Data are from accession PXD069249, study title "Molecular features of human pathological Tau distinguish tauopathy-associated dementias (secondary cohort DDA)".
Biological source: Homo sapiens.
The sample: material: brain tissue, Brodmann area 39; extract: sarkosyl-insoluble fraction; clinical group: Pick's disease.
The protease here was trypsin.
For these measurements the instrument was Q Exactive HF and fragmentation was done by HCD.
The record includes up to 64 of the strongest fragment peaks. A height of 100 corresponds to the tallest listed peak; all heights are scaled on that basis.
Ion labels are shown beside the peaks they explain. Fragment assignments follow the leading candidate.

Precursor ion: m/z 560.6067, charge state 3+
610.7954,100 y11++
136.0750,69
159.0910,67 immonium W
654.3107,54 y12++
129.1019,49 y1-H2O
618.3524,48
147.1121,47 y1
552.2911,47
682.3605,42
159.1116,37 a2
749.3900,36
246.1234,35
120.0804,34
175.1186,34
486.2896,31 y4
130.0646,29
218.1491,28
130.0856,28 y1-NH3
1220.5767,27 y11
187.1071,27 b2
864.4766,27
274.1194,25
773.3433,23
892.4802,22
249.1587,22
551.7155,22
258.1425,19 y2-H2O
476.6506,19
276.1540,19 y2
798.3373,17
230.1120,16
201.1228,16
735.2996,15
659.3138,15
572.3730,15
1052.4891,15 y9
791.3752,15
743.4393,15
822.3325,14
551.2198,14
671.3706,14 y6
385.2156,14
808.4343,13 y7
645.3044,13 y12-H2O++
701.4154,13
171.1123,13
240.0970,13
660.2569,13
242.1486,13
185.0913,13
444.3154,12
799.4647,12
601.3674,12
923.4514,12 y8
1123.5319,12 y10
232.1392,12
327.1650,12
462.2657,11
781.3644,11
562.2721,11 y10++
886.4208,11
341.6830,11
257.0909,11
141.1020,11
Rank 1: VSWSPAEDHNAPIEK
Certainty: 0.99
Chemical formula: C74H110N20O25 | Calculated monoisotopic mass: 1678.7951 Da | Matched intensity: 39% | Backbone bonds with an ion: 11 of 14 | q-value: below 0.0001 | Measured neutral mass: 1678.798 Da
Probable second peptide in the scan: QEYEQLIAK [z=2] - 218.1491: y2, 444.3154: y4, 572.3730: y5, 701.4154: y6, 864.4766: y7